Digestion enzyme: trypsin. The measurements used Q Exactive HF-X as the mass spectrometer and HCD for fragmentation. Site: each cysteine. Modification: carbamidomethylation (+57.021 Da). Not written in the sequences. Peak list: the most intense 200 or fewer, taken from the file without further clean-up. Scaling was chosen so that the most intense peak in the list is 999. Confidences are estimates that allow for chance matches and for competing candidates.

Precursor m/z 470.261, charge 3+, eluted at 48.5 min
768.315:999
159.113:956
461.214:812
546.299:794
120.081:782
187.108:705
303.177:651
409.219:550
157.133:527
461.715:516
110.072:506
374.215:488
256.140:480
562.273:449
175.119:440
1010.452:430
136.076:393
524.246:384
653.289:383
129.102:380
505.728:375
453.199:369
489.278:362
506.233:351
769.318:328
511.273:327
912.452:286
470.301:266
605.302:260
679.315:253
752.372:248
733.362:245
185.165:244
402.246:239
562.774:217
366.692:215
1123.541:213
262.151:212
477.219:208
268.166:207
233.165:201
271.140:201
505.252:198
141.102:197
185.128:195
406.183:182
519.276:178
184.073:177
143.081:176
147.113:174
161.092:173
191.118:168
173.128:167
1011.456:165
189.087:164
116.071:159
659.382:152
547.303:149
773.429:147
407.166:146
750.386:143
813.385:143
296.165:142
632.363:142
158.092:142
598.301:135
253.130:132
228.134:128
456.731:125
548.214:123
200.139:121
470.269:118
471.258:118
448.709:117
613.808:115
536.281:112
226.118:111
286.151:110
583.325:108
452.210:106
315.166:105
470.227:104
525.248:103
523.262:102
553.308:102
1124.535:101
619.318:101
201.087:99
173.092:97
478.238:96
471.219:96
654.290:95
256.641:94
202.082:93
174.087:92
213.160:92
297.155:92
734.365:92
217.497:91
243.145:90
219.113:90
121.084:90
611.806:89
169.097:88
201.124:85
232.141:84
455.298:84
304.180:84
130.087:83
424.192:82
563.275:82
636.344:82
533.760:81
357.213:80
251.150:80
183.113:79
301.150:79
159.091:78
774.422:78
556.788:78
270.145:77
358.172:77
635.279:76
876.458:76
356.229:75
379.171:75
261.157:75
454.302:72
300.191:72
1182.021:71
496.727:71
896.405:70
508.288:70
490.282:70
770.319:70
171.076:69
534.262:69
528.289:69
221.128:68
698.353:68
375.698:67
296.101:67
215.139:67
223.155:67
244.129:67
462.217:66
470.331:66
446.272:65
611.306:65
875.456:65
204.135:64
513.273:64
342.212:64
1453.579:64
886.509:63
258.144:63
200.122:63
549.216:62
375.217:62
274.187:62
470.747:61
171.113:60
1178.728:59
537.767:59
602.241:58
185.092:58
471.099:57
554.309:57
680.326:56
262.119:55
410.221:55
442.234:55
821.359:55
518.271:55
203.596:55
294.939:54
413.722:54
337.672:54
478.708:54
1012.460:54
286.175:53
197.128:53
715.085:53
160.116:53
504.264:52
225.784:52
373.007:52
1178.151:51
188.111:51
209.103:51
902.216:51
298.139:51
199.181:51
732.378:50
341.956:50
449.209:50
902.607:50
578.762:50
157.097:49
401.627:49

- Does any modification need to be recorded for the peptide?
  No, there is none to report.

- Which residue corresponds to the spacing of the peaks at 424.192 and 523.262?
  The difference is 99.070, which corresponds to valine (V), residue mass 99.068.

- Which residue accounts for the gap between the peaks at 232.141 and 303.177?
  The residue matching the gap of 71.036 is alanine (A), residue mass 71.037.

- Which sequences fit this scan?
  {"QTGHVINLGSVAGR": "99%"}

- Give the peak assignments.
  110.072 imm(H), 158.092 y1-NH3, 175.119 y1, 203.596 b4-H2O++, 226.118 int. GSV-H2O, 228.134 int. VAG, 232.141 y2, 244.129 int. GSV, 253.130 b5-H2O++, 258.144 int. LGS, 286.151 y3-NH3, 303.177 y3, 304.180 y3 M+1, 315.166 int. GSVA, 357.213 int. LGSV, 366.692 b7-H2O++, 375.698 b7++, 402.246 y4, 406.183 b4-H2O, 407.166 b4-NH3, 424.192 b4, 489.278 y5, 490.282 y5 M+1, 504.264 b10++, 505.252 b5-H2O, 523.262 b5, 528.289 y6-H2O, 546.299 y6, 547.303 y6 M+1, 553.308 y11-NH3++, 619.318 b6-NH3, 636.344 b6, 659.382 y7, 732.378 b7-H2O, 733.362 b7-NH3, 734.365 b7-NH3 M+1, 750.386 b7, 773.429 y8, 886.509 y9

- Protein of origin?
  NADP-dependent dehydrogenase (ydfG, A0A1I9Q720), residues 330 to 343 (not unique: other genes encoding it, 1).

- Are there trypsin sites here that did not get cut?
  No missed cleavages.